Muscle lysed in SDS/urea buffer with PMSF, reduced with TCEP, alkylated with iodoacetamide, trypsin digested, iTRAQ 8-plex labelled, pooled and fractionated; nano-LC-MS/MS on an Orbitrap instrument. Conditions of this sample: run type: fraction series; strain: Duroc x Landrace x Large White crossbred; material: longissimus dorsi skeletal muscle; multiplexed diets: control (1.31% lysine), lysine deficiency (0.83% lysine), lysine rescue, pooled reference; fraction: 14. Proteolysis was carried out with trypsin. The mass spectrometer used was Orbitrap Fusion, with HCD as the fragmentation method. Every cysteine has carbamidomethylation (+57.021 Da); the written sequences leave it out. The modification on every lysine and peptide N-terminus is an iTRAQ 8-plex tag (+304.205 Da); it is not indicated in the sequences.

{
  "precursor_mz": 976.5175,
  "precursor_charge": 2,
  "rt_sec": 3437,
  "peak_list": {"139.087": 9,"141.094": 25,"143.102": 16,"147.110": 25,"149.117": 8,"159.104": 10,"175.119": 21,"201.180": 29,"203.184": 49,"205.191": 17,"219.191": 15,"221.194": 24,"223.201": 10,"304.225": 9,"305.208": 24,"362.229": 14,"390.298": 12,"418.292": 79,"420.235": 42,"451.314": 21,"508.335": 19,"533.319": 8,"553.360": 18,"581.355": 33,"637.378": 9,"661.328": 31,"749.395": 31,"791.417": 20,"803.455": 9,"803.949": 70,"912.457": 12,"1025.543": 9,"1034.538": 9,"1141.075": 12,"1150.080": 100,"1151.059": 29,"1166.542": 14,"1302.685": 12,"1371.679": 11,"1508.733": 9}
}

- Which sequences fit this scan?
  LYPNDNFFEGK
Chance of being right: 99%

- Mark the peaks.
  418.292 -> b1, 581.355 -> b2, 305.208 -> whole tag, 451.314 -> y1, 508.335 -> y2, 553.360 -> a2, 390.298 -> a1, 1371.679 -> y9, 637.378 -> y3

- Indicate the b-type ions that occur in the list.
  b1 and b2.

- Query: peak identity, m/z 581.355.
  The peak at m/z 581.355 is b2: the first 2 residues (LY), charge 1+.

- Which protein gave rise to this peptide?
  Glycogen phosphorylase, muscle form (PYGM, P00489, Oryctolagus cuniculus), residues 280 to 290 (other genes whose proteins hold it: 43).

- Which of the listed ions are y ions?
  y1, y2, y3 and y9.